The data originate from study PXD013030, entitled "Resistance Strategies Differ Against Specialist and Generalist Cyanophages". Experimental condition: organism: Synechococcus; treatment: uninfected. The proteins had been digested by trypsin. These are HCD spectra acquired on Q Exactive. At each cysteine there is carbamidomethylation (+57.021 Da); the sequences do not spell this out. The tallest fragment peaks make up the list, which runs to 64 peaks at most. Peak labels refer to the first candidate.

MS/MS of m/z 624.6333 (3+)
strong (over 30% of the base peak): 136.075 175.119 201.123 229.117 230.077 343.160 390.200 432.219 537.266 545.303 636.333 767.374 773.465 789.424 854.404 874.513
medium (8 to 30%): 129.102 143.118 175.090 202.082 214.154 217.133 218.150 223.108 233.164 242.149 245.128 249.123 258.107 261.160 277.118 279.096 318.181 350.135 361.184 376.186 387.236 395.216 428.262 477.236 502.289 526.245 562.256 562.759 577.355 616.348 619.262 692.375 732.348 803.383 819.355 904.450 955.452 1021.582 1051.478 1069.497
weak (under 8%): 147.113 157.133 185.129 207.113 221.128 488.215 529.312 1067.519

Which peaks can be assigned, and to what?
147.113 y1, 218.150 y2, 390.200 y4, 537.266 y5, 636.333 y6, 767.374 y7, 854.404 y8, 955.452 y9, 1069.497 y10, 230.077 b2, 343.160 b3, 732.348 b6, 803.383 b7, 129.102 y1-H2O, 201.123 y2-NH3, 1051.478 y10-H2O, 526.245 y10-H2O 2+, 562.256 y11-NH3 2+, 202.082 a2, 562.759 y11-NH3 2+ isotope

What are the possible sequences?
* NDLFELANTSMVFGDAK (firm, 99%)
Likely co-fragmented peptide: DLFTPVFAIAR (2+, m/z 625.35): 175.119 y1, 229.117 b2, 376.186 b3, 477.236 b4, 773.465 y7, 874.513 y8, 1021.582 y9